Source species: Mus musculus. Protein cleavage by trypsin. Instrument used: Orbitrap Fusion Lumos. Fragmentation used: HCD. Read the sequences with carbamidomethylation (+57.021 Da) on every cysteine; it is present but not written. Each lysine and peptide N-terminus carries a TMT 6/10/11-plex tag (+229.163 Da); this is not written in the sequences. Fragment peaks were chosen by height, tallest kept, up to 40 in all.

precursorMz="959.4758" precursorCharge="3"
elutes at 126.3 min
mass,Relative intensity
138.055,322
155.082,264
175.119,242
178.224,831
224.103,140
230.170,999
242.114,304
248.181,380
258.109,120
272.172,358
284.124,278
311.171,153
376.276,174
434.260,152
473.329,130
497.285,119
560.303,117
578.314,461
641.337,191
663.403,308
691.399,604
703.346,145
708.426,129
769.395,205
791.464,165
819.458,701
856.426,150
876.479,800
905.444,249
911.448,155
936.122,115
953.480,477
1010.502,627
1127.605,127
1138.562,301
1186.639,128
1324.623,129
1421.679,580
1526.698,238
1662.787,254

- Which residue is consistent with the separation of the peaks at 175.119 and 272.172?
  Observed 97.053, residue mass 97.053, matched to proline (P).

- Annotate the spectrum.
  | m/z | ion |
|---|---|
| 155.082 | GP internal |
| 175.119 | y1 |
| 224.103 | PGS-H2O internal |
| 230.170 | cleaved tag |
| 242.114 | PGS internal |
| 258.109 | EQ internal |
| 272.172 | y2 |
| 284.124 | PGE internal |
| 434.260 | b2 |
| 497.285 | y5 |
| 560.303 | b4-H2O |
| 578.314 | b4 |
| 641.337 | y7 |
| 663.403 | a5 |
| 691.399 | b5 |
| 769.395 | y9 |
| 791.464 | a6 |
| 819.458 | b6 |
| 856.426 | y10 |
| 876.479 | b7 |
| 953.480 | y11 |
| 1010.502 | y12 |
| 1127.605 | b10 |
| 1138.562 | y13 |
| 1324.623 | y15 |
| 1421.679 | y16 |
| 1662.787 | y19 |

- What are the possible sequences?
  GFSGLQGPPGSPGSPGEQGPSGASGPAGPR - very high, 99%

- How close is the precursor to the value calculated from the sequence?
  Theory gives m/z 959.4757; the error is then +0.1 ppm.

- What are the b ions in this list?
  b2, b4, b5, b6, b7 and b10.